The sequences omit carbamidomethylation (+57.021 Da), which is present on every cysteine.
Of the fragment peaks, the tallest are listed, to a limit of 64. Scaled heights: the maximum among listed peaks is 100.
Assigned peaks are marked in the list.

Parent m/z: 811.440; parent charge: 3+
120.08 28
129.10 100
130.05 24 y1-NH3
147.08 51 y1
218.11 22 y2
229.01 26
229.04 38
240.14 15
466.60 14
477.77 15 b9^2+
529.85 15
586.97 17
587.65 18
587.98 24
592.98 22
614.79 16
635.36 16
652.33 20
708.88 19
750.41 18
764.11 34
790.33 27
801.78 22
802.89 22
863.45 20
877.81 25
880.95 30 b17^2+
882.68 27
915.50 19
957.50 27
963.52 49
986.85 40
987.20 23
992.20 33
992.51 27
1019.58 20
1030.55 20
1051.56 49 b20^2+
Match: KAPRM[+15.9949]VLAAAGGVEHQQLLDLAQ [tentative]
Precursor neutral mass: 2431.298 Da

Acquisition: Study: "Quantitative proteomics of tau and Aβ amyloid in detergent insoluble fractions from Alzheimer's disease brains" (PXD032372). organism=Homo sapiens. Recorded for this sample: material: frontal cortex; clinical group: Alzheimer's disease. Enzyme: Lys-N. Precursors were fragmented using HCD; instrument: Orbitrap Eclipse.